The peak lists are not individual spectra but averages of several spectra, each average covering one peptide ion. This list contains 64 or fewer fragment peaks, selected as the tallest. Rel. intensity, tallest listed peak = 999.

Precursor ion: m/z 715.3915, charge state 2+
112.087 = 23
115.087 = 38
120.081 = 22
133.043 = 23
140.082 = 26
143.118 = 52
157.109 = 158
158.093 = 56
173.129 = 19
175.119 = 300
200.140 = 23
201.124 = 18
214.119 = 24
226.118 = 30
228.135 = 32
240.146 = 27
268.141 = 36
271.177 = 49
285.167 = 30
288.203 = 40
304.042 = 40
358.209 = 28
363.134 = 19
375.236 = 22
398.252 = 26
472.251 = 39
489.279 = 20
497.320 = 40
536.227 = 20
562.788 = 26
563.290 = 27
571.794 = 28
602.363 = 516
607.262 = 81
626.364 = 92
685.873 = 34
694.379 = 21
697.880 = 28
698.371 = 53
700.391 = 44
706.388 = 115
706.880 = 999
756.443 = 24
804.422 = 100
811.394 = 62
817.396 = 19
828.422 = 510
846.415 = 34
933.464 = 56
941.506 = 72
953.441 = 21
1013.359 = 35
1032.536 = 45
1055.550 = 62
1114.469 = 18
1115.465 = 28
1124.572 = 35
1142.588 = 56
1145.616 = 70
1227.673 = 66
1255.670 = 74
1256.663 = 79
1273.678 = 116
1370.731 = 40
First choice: RQLVESDINSLR (0.99)
Modified residues: none | Matched intensity: 84% | Bond coverage: 10 of 11 | Order not fixed by the main ion series: S6-D7
Identified fragments:
112.087 = 23 "imm(R-NH3)"
115.087 = 38 "unknown"
120.081 = 22 "unknown"
133.043 = 23 "unknown"
140.082 = 26 "unknown"
143.118 = 52 "unknown"
157.109 = 158 "y1-H2O"
158.093 = 56 "y1-NH3"
173.129 = 19 "SL-CO internal"
175.119 = 300 "y1"
200.140 = 23 "IN-CO internal"
201.124 = 18 "SL internal"
214.119 = 24 "unknown"
226.118 = 30 "unknown"
228.135 = 32 "IN internal"
240.146 = 27 "unknown"
268.141 = 36 "b2-NH3"
271.177 = 49 "y2-NH3"
285.167 = 30 "b2"
288.203 = 40 "y2"
304.042 = 40 "unknown"
358.209 = 28 "y3-NH3"
363.134 = 19 "unknown"
375.236 = 22 "y3"
398.252 = 26 "b3"
472.251 = 39 "y4-NH3"
489.279 = 20 "y4"
497.320 = 40 "b4"
536.227 = 20 "unknown"
562.788 = 26 "b10-H2O²⁺"
563.290 = 27 "b10-H2O²⁺ 13C"
571.794 = 28 "b10²⁺"
602.363 = 516 "y5"
607.262 = 81 "unknown"
626.364 = 92 "b5"
685.873 = 34 "unknown"
694.379 = 21 "unknown"
697.880 = 28 "unknown"
698.371 = 53 "unknown"
700.391 = 44 "unknown"
706.388 = 115 "parent-H2O²⁺"
706.880 = 999 "parent-NH3²⁺"
756.443 = 24 "unknown"
804.422 = 100 "y7"
811.394 = 62 "b7-NH3"
817.396 = 19 "unknown"
828.422 = 510 "b7"
846.415 = 34 "unknown"
933.464 = 56 "y8"
941.506 = 72 "b8"
953.441 = 21 "unknown"
1013.359 = 35 "unknown"
1032.536 = 45 "y9"
1055.550 = 62 "b9"
1114.469 = 18 "unknown"
1115.465 = 28 "unknown"
1124.572 = 35 "b10-H2O"
1142.588 = 56 "b10"
1145.616 = 70 "y10"
1227.673 = 66 "a11"
1255.670 = 74 "b11"
1256.663 = 79 "b11 13C"
1273.678 = 116 "y11"
1370.731 = 40 "unknown"

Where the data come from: Sample source (organism): Homo sapiens. Fragmentation mode: HCD.